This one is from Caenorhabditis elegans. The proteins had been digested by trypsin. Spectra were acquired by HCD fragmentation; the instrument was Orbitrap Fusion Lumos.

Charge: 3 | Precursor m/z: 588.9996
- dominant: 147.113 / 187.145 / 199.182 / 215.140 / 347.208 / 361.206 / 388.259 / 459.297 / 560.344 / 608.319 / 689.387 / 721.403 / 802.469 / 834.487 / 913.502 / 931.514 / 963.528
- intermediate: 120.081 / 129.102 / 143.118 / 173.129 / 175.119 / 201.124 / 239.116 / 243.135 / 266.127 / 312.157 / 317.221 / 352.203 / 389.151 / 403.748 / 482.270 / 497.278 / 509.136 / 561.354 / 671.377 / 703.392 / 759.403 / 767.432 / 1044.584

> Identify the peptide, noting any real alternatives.
#1 TLQHQLIELETAAGIK (almost certain, 99%)

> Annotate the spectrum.
129.10: y1-H2O+
147.11: y1+
187.15: a2+
215.14: b2+
243.14: int IE
266.13: int QH
317.22: y3+
352.20: b6-H2O++
361.21: b6++
388.26: y4+
459.30: y5+
482.27: b8++
560.34: y6+
608.32: b5+
671.38: y7-H2O+
689.39: y7+
703.39: b6-H2O+
721.40: b6+
802.47: y8+
834.49: b7+
913.50: y9-H2O+
931.51: y9+
963.53: b8+